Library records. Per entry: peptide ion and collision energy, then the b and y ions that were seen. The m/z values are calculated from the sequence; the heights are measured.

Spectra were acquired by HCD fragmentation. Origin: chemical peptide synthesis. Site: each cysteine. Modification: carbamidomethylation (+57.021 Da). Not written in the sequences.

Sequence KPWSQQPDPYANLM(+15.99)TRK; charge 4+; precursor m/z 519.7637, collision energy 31
• 147.1128, 3 (y(1))
• 226.1550, 13 (b(2))
• 303.2139, 1 (y(2))
• 314.1661, 5 (b(5)^2+)
• 332.6942, 1 (y(5)^2+)
• 370.5306, 11 (y(9)^3+)
• 378.1954, 3 (b(6)^2+)
• 389.7156, 1 (y(6)^2+)
• 404.2616, 3 (y(3))
• 412.2343, 10 (b(3))
• 425.2342, 6 (y(7)^2+)
• 441.2238, 6 (y(11)^3+)
• 484.2352, 1 (b(8)^2+)
• 499.2664, 7 (b(4))
• 506.7658, 9 (y(8)^2+)
• 551.2970, 4 (y(4))
• 555.2922, 100 (y(9)^2+)
• 612.8057, 9 (y(10)^2+)
• 627.3250, 24 (b(5))
• 661.3321, 33 (y(11)^2+)
• 664.3810, 4 (y(5))
• 755.3835, 18 (b(6))
• 778.4240, 7 (y(6))
• 849.4611, 12 (y(7))
• 852.4363, 1 (b(7))
• 967.4632, 1 (b(8))
• 1012.5244, 5 (y(8))
• 1109.5771, 5 (y(9))
• 1224.6041, 1 (y(10))

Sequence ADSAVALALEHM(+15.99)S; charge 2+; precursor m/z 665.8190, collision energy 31
• 106.0499, 4 (y(1))
• 187.0713, 21 (b(2))
• 253.0853, 10 (y(2))
• 274.1034, 36 (b(3))
• 345.1405, 47 (b(4))
• 390.1442, 59 (y(3))
• 444.2089, 30 (b(5))
• 493.7524, 3 (y(9)^2+)
• 515.2460, 17 (b(6))
• 519.1868, 28 (y(4))
• 529.2710, 8 (y(10)^2+)
• 628.3301, 12 (b(7))
• 632.2708, 35 (y(5))
• 699.3672, 7 (b(8))
• 703.3079, 66 (y(6))
• 816.3920, 50 (y(7))
• 887.4291, 100 (y(8))
• 986.4976, 35 (y(9))
• 1057.5347, 8 (y(10))
• 1144.5667, 4 (y(11))

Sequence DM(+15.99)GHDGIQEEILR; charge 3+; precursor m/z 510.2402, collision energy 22
• 175.1190, 13 (y(1))
• 201.1472, 2 (y(3)^2+)
• 263.0696, 6 (b(2))
• 265.6685, 1 (y(4)^2+)
• 286.5921, 1 (b(5)^2+)
• 288.2030, 21 (y(2))
• 315.1028, 3 (b(6)^2+)
• 330.1898, 4 (y(5)^2+)
• 371.6449, 11 (b(7)^2+)
• 394.2191, 25 (y(6)^2+)
• 401.2871, 29 (y(3))
• 435.6742, 57 (b(8)^2+)
• 450.7611, 1 (y(7)^2+)
• 457.1500, 2 (b(4))
• 500.1955, 20 (b(9)^2+)
• 530.3297, 46 (y(4))
• 564.7167, 12 (b(10)^2+)
• 572.1769, 2 (b(5))
• 621.2588, 2 (b(11)^2+)
• 629.1984, 11 (b(6))
• 633.8255, 21 (y(11)^2+)
• 659.3723, 100 (y(5))
• 742.2825, 57 (b(7))
• 787.4308, 26 (y(6))
• 870.3411, 12 (b(8))
• 999.3836, 3 (b(9))
• 1128.4263, 3 (b(10))

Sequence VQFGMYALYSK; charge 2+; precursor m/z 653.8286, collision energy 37
• 147.1128, 51 (y(1))
• 228.1343, 100 (b(2))
• 234.1448, 55 (y(2))
• 397.2082, 60 (y(3))
• 510.2922, 45 (y(4))
• 581.3293, 42 (y(5))
• 744.3926, 27 (y(6))
• 932.4546, 45 (y(8))
• 1079.5231, 44 (y(9))

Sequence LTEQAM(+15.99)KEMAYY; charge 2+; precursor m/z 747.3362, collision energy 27
• 182.0812, 38 (y(1))
• 215.1390, 15 (b(2))
• 344.1816, 4 (b(3))
• 345.1445, 92 (y(2))
• 416.1816, 6 (y(3))
• 472.2402, 7 (b(4))
• 474.2288, 25 (b(8)^2+)
• 539.7490, 14 (b(9)^2+)
• 543.2773, 20 (b(5))
• 547.2221, 2 (y(4))
• 575.2676, 23 (b(10)^2+)
• 640.2703, 2 (y(10)^2+)
• 656.7993, 6 (b(11)^2+)
• 690.3127, 16 (b(6))
• 690.7941, 2 (y(11)^2+)
• 804.3597, 11 (y(6))
• 818.4077, 5 (b(7))
• 947.4503, 23 (b(8))
• 951.3951, 13 (y(7))
• 1022.4322, 15 (y(8))
• 1078.4907, 27 (b(9))
• 1149.5278, 100 (b(10))
• 1279.5333, 10 (y(10))
• 1312.5912, 13 (b(11))
• 1380.5811, 2 (y(11))

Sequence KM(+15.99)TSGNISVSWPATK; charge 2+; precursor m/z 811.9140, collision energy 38
• 147.1128, 17 (y(1))
• 248.1605, 36 (y(2))
• 276.1376, 5 (b(2))
• 319.1976, 12 (y(3))
• 416.2504, 100 (y(4))
• 602.3297, 9 (y(5))
• 635.2817, 5 (b(6))
• 689.3617, 13 (y(6))
• 748.3658, 4 (b(7))
• 788.4301, 3 (y(7))
• 835.3978, 3 (b(8))
• 875.4622, 12 (y(8))
• 988.5462, 4 (y(9))
• 1021.4983, 4 (b(10))
• 1159.6106, 3 (y(11))
• 1347.6903, 4 (y(13))

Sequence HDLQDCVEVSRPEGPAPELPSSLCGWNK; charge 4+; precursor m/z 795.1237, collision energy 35
• 131.0815, 4 (y(2)^2+)
• 147.1128, 26 (y(1))
• 253.0931, 62 (b(2))
• 261.1557, 22 (y(2))
• 366.1772, 20 (b(3))
• 385.1503, 6 (b(6)^2+)
• 447.2350, 8 (y(3))
• 494.2358, 20 (b(4))
• 504.2565, 22 (y(4))
• 524.7477, 91 (y(9)^2+)
• 609.2627, 29 (b(5))
• 664.2872, 31 (y(5))
• 670.3066, 15 (b(11)^2+)
• 694.3373, 6 (y(12)^2+)
• 769.2933, 16 (b(6))
• 777.3712, 22 (y(6))
• 778.3823, 8 (y(14)^2+)
• 783.3543, 8 (b(13)^2+)
• 811.8650, 35 (b(14)^2+)
• 860.3914, 14 (b(15)^2+)
• 864.4033, 30 (y(7))
• 868.3618, 15 (b(7))
• 895.9100, 100 (b(16)^2+)
• 951.4353, 40 (y(8))
• 997.4044, 12 (b(8))
• 1008.9576, 86 (b(18)^2+)
• 1048.4880, 98 (y(9))
• 1065.4996, 18 (b(19)^2+)

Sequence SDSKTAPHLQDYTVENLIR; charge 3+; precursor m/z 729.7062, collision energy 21
• 175.1190, 29 (y(1))
• 203.0663, 19 (b(2))
• 288.2030, 15 (y(2))
• 290.0983, 10 (b(3))
• 412.6985, 76 (b(8)^2+)
• 418.1932, 13 (b(4))
• 469.2405, 77 (b(9)^2+)
• 515.3300, 18 (y(4))
• 533.2698, 87 (b(10)^2+)
• 590.2780, 22 (b(6))
• 590.7833, 98 (b(11)^2+)
• 625.8224, 10 (y(10)^2+)
• 644.3726, 44 (y(5))
• 672.3149, 53 (b(12)^2+)
• 682.3644, 47 (y(11)^2+)
• 722.8388, 29 (b(13)^2+)
• 743.4410, 53 (y(6))
• 750.8939, 17 (y(12)^2+)
• 772.3730, 23 (b(14)^2+)
• 799.4203, 56 (y(13)^2+)
• 824.3897, 46 (b(8))
• 834.9388, 29 (y(14)^2+)
• 836.8943, 17 (b(15)^2+)
• 844.4887, 56 (y(7))
• 885.4626, 100 (y(15)^2+)
• 993.0262, 23 (y(17)^2+)
• 1007.5520, 47 (y(8))
• 1122.5790, 46 (y(9))
• 1250.6376, 37 (y(10))

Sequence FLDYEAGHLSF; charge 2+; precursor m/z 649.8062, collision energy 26
• 166.0863, 9 (y(1))
• 253.1183, 9 (y(2))
• 261.1598, 41 (b(2))
• 366.2024, 1 (y(3))
• 376.1867, 36 (b(3))
• 462.2165, 1 (y(8)^2+)
• 467.2087, 3 (b(8)^2+)
• 503.2613, 6 (y(4))
• 519.7300, 1 (y(9)^2+)
• 523.7507, 2 (b(9)^2+)
• 539.2500, 3 (b(4))
• 560.2827, 13 (y(5))
• 567.2667, 6 (b(10)^2+)
• 576.2720, 3 (y(10)^2+)
• 631.3198, 23 (y(6))
• 668.2926, 4 (b(5))
• 739.3297, 2 (b(6))
• 760.3624, 21 (y(7))
• 796.3512, 1 (b(7))
• 923.4258, 26 (y(8))
• 933.4101, 5 (b(8))
• 1038.4528, 100 (y(9))
• 1046.4941, 6 (b(9))
• 1133.5262, 6 (b(10))
• 1151.5367, 12 (y(10))

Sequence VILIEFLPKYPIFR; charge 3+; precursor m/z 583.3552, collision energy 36
• 175.1190, 20 (y(1))
• 213.1598, 20 (b(2))
• 460.7713, 5 (y(7)^2+)
• 532.3242, 18 (y(4))
• 655.3688, 4 (y(10)^2+)
• 695.3875, 18 (y(5))
• 768.4529, 5 (y(12)^2+)
• 823.4825, 9 (y(6))
• 920.5353, 100 (y(7))
• 1033.6193, 18 (y(8))
• 1180.6877, 8 (y(9))
• 1309.7303, 5 (y(10))

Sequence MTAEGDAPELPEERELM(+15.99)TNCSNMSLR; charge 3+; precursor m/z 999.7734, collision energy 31
• 175.1190, 13 (y(1))
• 233.0954, 30 (b(2))
• 288.2030, 4 (y(2))
• 304.1326, 16 (b(3))
• 433.1751, 12 (b(4))
• 490.1966, 5 (b(5))
• 605.2236, 13 (b(6))
• 676.2607, 10 (b(7))
• 814.3711, 7 (y(13)^2+)
• 867.3812, 4 (y(7))
• 878.8924, 11 (y(14)^2+)
• 981.4241, 5 (y(8))
• 991.9401, 54 (y(16)^2+)
• 1048.4821, 13 (y(17)^2+)
• 1082.4717, 5 (y(9))
• 1113.0034, 7 (y(18)^2+)
• 1161.5298, 100 (y(19)^2+)
• 1197.0483, 36 (y(20)^2+)
• 1254.5618, 15 (y(21)^2+)
• 1283.0725, 20 (y(22)^2+)
• 1347.5939, 10 (y(23)^2+)
• 1383.1124, 11 (y(24)^2+)